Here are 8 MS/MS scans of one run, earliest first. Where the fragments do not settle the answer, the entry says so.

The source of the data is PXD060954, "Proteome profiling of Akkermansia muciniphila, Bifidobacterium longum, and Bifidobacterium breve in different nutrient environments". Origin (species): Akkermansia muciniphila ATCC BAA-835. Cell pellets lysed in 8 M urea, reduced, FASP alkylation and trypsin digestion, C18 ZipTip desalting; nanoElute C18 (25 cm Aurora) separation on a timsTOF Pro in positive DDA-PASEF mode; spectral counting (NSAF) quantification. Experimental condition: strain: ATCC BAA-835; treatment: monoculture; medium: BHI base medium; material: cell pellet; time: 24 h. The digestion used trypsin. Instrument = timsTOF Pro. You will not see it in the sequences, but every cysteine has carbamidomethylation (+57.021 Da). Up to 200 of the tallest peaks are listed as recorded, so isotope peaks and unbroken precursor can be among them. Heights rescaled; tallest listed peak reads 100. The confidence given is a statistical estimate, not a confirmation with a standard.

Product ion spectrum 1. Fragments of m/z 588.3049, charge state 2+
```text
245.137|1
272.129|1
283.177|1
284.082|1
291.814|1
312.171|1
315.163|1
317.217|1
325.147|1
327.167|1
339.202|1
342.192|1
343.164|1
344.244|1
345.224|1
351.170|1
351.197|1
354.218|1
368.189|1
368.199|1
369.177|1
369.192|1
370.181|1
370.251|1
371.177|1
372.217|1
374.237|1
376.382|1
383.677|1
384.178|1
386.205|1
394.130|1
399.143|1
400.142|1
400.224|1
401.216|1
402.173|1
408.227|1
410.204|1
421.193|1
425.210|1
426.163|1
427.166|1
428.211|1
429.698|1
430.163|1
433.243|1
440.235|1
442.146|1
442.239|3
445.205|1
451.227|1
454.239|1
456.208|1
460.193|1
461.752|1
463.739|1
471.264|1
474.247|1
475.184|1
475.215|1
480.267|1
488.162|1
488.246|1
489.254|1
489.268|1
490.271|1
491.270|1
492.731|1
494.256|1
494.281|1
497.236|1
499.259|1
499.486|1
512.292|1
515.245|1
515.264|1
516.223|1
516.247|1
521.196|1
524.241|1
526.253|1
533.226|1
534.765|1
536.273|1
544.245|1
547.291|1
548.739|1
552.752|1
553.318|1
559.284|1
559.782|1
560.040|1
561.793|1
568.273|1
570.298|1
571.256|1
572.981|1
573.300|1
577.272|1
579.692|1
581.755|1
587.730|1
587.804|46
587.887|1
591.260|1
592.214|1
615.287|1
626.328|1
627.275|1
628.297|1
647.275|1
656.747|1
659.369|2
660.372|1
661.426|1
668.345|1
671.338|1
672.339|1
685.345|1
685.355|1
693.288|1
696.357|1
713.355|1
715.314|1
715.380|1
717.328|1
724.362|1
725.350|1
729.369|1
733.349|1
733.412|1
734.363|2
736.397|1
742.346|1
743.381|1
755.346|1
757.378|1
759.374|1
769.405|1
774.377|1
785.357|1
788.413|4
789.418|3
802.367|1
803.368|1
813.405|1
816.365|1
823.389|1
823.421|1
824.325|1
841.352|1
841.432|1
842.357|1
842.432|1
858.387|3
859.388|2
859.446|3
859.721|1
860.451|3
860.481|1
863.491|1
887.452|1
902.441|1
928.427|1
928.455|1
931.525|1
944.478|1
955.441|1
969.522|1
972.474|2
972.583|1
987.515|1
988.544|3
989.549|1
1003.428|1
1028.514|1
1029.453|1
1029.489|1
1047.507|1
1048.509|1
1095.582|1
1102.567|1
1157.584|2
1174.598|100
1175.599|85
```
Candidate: RLGN[Deamidated]GESSGLGK
Estimated probability: 0.75
Annotated peaks: 317.217 y3, 374.237 y4, 421.193 b9-H2O^2, 425.210 b4-NH3, 442.239 b4, 445.205 y10-NH3^2, 471.264 a5, 499.259 b5, 515.245 b11^2, 628.297 b6, 717.328 y8-NH3, 734.363 y8, 774.377 a8, 785.357 b8-NH3, 802.367 b8, 803.368 b8 M+1, 944.478 a10, 955.441 b10-NH3, 972.474 b10, 1029.489 b11, 1175.599 prec

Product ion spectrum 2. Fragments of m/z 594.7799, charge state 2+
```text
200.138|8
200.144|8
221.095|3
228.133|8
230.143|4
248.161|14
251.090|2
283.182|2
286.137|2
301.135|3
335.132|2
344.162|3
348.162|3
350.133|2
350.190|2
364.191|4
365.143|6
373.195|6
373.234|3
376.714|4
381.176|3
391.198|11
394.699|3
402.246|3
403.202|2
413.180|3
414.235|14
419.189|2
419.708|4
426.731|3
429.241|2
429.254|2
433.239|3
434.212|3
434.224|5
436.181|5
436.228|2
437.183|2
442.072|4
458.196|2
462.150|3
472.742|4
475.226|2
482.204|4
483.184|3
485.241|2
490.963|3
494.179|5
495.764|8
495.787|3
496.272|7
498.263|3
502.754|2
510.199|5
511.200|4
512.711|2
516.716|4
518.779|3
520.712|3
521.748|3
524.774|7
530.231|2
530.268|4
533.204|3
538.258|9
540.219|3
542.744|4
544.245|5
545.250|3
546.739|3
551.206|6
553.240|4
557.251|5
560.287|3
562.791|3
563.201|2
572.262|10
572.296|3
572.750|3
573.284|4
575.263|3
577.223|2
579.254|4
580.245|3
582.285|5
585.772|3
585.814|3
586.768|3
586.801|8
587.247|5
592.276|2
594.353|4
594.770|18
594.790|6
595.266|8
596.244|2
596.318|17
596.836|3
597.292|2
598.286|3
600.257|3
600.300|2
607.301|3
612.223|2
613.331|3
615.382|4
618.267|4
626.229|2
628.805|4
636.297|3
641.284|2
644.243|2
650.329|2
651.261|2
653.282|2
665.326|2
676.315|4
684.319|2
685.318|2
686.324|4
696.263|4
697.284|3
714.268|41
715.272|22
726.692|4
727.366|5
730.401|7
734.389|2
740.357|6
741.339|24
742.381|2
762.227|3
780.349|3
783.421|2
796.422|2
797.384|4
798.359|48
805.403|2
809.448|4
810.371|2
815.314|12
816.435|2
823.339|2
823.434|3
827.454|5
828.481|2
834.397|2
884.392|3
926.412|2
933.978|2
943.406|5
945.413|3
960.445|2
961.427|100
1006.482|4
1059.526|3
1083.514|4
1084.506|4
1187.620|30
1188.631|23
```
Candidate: NIYGGSYAN[Deamidated]TK
Estimated probability: 0.98
Theoretical neutral mass: 1187.5459 Da; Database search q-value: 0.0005
Annotated peaks: 200.138 a2, 228.133 b2, 248.161 y2, 350.133 int(YAN[Deamidated]), 365.143 int(YGGS), 391.198 b3, 434.224 y4, 585.772 prec-H2O^2, 592.276 b6, 597.292 y5, 684.319 y6, 741.339 y7, 780.349 y8-H2O, 798.359 y8, 943.406 y9-H2O, 961.427 y9

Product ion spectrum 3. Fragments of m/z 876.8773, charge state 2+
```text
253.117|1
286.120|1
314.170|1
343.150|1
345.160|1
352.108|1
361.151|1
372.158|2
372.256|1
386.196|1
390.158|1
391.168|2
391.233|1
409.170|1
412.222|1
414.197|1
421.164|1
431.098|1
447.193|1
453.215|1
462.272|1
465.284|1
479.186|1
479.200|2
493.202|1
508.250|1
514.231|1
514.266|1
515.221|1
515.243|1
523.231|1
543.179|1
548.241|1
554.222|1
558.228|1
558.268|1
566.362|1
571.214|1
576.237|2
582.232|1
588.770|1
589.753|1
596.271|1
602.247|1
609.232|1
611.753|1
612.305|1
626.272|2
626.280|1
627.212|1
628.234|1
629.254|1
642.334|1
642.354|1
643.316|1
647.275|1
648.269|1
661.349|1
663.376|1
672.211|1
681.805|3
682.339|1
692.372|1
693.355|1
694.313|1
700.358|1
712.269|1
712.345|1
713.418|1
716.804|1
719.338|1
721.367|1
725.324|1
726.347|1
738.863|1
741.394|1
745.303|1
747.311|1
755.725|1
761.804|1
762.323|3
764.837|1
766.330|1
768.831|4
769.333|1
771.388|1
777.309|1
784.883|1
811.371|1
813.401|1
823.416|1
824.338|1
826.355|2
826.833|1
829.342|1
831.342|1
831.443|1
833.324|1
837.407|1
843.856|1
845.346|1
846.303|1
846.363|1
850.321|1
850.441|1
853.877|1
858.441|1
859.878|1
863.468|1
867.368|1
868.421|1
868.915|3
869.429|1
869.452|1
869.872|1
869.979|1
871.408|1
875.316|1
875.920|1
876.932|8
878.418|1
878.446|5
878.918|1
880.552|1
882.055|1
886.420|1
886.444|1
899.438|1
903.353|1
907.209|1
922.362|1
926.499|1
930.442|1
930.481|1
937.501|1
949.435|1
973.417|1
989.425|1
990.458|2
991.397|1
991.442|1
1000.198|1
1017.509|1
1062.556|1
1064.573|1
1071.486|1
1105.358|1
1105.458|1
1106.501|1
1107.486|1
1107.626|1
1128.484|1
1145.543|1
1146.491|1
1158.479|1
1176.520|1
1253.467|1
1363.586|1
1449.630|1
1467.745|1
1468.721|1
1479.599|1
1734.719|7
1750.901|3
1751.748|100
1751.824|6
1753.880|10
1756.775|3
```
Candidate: TNSSWADNLHFSGCR with an M+1 precursor
Estimated probability: 0.90
Theoretical neutral mass: 1750.7482 Da; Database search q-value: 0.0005; Protein match: Alpha-1,3-galactosidase A (glaA, B2UL12)
Annotated peaks: 372.158 b4-H2O, 390.158 b4, 479.200 y4, 558.228 b5-H2O, 576.237 b5, 588.770 y10^2, 626.272 y5, 647.275 b6, 681.805 y11^2, 716.804 y12-NH3^2, 725.324 y12^2, 768.831 y13^2, 769.333 y13^2 M+1, 867.368 prec-H2O^2, 973.417 y8-NH3, 989.425 b9, 990.458 y8, 1176.520 y10, 1449.630 y12, 1751.748 prec

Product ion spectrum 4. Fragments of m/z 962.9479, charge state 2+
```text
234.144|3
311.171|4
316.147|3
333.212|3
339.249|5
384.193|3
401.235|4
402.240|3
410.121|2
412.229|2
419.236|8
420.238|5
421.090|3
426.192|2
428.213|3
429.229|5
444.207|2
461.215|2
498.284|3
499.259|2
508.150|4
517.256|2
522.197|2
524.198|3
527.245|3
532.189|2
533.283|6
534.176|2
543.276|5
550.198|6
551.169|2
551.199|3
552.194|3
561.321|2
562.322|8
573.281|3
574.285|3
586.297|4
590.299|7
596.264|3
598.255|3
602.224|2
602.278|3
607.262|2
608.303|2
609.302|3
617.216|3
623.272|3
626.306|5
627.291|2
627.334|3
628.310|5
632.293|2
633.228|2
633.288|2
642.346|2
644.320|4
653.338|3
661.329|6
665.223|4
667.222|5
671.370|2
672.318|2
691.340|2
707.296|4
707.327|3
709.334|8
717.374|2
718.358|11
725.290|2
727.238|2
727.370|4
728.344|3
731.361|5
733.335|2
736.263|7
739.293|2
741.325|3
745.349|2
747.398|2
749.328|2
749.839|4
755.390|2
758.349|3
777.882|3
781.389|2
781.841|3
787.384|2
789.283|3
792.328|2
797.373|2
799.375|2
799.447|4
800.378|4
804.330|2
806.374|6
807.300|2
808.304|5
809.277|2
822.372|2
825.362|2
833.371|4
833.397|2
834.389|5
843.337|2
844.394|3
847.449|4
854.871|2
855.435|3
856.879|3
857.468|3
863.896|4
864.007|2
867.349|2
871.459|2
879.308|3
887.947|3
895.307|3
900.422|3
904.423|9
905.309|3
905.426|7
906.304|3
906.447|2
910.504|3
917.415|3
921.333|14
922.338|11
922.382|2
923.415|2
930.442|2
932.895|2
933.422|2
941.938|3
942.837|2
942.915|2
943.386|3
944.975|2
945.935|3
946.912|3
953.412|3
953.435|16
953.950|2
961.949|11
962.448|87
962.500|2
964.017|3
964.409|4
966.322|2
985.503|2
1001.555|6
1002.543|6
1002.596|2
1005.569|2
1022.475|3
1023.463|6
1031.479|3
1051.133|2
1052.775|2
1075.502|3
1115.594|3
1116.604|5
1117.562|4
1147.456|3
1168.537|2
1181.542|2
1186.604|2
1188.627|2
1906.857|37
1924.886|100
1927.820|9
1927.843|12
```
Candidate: CEM[Oxidation]LDAANPETIDLVSK with an M+3 precursor
Estimated probability: 0.70
Annotated peaks: 234.144 y2, 333.212 y3, 532.189 b4-H2O, 550.198 b4, 551.199 b4 M+1, 561.321 y5, 562.322 y5 M+1, 665.223 b5, 736.263 b6, 789.283 b7-H2O, 807.300 b7, 808.304 b7 M+1, 921.333 b8, 922.338 b8 M+1, 1001.555 y9, 1115.594 y10, 1116.604 y10 M+1

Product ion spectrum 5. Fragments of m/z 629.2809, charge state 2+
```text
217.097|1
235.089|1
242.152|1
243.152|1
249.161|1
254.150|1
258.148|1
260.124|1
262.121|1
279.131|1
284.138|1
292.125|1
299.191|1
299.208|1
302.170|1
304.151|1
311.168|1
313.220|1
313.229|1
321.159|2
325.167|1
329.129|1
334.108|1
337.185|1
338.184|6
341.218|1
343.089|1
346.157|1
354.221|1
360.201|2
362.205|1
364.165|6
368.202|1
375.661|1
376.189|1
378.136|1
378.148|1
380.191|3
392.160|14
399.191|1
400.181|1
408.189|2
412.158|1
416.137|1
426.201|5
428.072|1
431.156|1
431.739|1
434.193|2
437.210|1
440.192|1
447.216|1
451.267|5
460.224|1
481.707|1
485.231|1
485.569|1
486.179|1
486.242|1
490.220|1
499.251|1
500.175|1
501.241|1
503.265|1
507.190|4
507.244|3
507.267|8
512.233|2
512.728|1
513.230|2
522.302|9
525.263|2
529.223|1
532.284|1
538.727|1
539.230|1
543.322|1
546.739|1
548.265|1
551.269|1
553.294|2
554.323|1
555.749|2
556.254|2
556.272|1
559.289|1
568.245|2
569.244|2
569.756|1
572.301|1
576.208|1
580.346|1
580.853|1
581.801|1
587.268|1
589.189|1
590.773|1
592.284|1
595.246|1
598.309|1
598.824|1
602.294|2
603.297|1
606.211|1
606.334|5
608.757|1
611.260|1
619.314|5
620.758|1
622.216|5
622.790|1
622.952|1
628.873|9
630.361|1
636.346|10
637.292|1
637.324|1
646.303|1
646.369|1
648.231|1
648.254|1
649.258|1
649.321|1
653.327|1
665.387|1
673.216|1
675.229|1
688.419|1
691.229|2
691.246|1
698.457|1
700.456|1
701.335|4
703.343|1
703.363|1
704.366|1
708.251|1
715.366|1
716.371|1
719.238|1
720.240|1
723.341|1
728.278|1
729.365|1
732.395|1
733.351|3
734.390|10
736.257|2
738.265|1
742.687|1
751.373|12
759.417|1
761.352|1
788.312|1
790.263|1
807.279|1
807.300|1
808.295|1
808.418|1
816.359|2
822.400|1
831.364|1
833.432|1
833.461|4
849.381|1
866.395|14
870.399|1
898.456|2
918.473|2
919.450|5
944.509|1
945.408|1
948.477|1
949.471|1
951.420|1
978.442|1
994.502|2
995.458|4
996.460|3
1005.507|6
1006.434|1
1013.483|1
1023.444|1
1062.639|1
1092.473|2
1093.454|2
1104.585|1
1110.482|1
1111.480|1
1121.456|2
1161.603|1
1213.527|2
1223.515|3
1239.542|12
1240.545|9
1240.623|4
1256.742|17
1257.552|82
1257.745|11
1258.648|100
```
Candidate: FN[Ammonia-loss]FDDNALYR
Estimated probability: 0.75
Annotated peaks: 217.097 a2, 321.159 y2-NH3, 338.184 y2, 364.165 a3, 376.189 y6^2, 392.160 b3, 451.267 y3, 507.190 b4, 507.244 y8^2, 522.302 y4, 546.739 y9-H2O^2, 555.749 y9^2, 556.254 y9^2 M+1, 619.314 y5-NH3, 620.758 prec-NH3^2, 622.216 b5, 636.346 y5, 719.238 b6-NH3, 733.351 y6-H2O, 736.257 b6, 751.373 y6, 790.263 b7-NH3, 807.300 b7, 849.381 y7-NH3, 866.395 y7, 995.458 y8-H2O, 996.460 y8-H2O M+1, 1013.483 y8, 1092.473 y9-H2O, 1093.454 y9-NH3, 1110.482 y9, 1111.480 y9 M+1, 1257.552 prec

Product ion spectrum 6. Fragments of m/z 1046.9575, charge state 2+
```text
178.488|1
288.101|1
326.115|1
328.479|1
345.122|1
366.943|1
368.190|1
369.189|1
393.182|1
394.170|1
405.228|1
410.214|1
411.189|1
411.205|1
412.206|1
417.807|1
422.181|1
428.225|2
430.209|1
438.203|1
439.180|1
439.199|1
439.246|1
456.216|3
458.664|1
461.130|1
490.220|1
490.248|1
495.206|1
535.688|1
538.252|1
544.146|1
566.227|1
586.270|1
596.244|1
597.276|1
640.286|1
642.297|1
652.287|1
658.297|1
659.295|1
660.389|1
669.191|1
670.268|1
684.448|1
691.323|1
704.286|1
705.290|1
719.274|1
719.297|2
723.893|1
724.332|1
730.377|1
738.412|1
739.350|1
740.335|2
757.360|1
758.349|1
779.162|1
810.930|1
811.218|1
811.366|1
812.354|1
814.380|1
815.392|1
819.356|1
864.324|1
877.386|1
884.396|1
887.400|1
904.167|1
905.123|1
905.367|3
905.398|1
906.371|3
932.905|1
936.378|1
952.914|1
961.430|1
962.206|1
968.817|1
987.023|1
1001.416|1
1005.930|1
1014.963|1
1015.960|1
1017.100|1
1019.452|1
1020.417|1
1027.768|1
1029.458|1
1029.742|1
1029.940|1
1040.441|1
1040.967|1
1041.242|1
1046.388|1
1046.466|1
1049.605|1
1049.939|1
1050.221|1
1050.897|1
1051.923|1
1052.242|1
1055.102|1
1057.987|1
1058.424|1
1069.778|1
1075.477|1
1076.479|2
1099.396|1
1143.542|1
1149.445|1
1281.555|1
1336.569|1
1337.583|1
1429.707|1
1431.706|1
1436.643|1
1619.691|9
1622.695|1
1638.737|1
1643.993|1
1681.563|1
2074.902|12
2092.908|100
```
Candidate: GNGNIW[Oxidation]VGGM[Oxidation]GIWDDQDAR
Estimated probability: 0.40
Annotated peaks: 326.115 b4-NH3, 428.225 a5, 438.203 b5-H2O, 439.199 b5-NH3, 456.216 b5, 538.252 y9^2, 640.286 b6-H2O, 658.297 b6, 659.295 b6 M+1, 719.297 y6, 739.350 b7-H2O, 740.335 b7-NH3, 757.360 b7, 814.380 b8, 819.356 y14^2, 905.367 y7, 906.371 y7 M+1, 932.905 y16^2, 952.914 y17-NH3^2, 961.430 y17^2, 1001.416 b10-NH3, 1014.963 prec-CH4SO^2, 1058.424 b11-NH3, 1075.477 b11, 1336.569 y12, 1337.583 y12 M+1, 1619.691 y14-H2O, 2092.908 prec

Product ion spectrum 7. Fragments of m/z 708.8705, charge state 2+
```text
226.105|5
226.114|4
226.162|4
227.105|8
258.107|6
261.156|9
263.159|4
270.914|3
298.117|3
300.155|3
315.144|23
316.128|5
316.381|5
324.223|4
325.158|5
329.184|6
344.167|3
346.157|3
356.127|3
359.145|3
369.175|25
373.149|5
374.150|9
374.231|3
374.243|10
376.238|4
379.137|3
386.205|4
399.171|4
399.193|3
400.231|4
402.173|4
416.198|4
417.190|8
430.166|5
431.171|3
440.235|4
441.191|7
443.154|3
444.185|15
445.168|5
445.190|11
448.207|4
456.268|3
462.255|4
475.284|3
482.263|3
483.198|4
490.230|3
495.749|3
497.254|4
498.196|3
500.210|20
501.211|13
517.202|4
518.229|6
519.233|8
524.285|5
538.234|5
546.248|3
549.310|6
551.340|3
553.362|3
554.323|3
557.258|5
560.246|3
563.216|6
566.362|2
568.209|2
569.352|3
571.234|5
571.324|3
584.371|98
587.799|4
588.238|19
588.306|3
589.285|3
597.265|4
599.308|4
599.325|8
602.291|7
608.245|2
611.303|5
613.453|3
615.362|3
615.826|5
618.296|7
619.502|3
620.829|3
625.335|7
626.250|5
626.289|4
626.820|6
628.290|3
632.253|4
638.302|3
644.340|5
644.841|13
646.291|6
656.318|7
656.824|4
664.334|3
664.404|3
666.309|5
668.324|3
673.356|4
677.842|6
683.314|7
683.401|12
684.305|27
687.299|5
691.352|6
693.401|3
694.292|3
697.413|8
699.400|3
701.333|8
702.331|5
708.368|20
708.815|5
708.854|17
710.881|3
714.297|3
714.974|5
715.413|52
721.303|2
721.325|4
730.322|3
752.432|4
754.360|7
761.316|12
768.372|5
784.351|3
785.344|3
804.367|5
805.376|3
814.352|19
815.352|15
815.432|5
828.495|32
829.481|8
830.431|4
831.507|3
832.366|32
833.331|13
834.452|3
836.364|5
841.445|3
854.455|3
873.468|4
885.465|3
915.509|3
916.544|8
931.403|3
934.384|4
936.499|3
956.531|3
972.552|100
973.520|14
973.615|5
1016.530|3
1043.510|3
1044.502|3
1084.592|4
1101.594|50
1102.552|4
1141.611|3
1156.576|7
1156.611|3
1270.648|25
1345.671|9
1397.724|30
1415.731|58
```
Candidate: AGWEGSLMPLINK with an M+1 precursor
Estimated probability: 0.99
Theoretical neutral mass: 1414.7279 Da; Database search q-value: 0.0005; Protein match: DNA polymerase III, delta subunit (Amuc_0811, B2UQA9)
Annotated peaks: 261.156 y2, 298.117 int(WE-H2O), 315.144 b3, 316.128 int(WE), 373.149 int(GWE), 374.243 y3, 444.185 b4, 483.198 b5-H2O, 560.246 a6, 584.371 y5, 588.238 b6, 644.340 y11^2, 644.841 y11^2 M+1, 664.334 y12-NH3^2, 683.314 b7-H2O, 701.333 b7, 702.331 b7 M+1, 708.368 prec^2, 715.413 y6, 804.367 a8, 805.376 a8 M+1, 814.352 b8-H2O, 815.352 b8-H2O M+1, 828.495 y7, 832.366 b8, 972.552 y9, 1101.594 y10, 1270.648 y11-NH3, 1415.731 prec

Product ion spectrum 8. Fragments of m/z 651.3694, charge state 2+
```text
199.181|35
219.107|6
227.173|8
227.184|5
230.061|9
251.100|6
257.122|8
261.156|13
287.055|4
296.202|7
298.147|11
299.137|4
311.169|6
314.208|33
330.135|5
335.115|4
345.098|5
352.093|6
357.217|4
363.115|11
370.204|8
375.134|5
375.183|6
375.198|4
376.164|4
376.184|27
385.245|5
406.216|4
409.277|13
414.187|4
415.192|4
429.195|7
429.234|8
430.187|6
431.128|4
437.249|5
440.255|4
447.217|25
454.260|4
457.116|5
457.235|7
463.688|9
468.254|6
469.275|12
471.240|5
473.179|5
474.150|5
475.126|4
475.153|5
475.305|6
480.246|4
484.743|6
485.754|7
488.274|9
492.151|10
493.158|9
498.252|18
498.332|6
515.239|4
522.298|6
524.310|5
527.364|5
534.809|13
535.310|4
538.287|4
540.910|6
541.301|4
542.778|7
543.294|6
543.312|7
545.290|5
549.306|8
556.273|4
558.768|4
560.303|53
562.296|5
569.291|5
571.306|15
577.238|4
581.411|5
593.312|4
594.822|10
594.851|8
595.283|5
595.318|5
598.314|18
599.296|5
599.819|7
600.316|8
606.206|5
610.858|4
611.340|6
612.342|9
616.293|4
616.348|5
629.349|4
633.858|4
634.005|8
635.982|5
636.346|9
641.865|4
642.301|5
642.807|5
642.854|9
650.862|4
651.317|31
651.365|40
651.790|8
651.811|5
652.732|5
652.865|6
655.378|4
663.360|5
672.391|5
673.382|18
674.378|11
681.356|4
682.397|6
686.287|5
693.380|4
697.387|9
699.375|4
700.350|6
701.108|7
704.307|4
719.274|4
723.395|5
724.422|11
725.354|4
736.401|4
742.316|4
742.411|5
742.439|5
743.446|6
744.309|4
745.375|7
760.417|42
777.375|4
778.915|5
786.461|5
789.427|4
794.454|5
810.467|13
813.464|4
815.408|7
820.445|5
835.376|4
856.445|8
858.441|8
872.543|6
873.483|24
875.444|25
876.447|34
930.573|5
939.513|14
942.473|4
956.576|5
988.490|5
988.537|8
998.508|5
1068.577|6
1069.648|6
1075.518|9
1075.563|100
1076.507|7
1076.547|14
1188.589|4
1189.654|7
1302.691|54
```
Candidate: LISLDSLLAN[Deamidated]NK
Estimated probability: 0.90
Other candidates: LISLDSLLANN[Deamidated]K - 0.10
Same sequence; the site is what is uncertain.
Theoretical neutral mass: 1300.7238 Da; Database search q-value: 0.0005; Protein match: Verru_Chthon cassette protein A (Amuc_0172, B2ULX2)
Annotated peaks for the first candidate: 199.181 a2, 227.173 b2, 261.156 y2, 296.202 b3-H2O, 314.208 b3, 376.184 y3, 385.245 int(SLLA), 409.277 b4-H2O, 429.234 int(ISLD), 430.187 y4-NH3, 447.217 y4, 524.310 b5-H2O, 538.287 y10^2, 560.303 y5, 594.822 y11^2, 611.340 b6-H2O, 629.349 b6, 642.854 prec-NH3^2, 651.365 prec^2, 673.382 y6, 724.422 b7-H2O, 742.411 y7-H2O, 742.439 b7, 760.417 y7, 875.444 y8, 988.537 y9, 1075.563 y10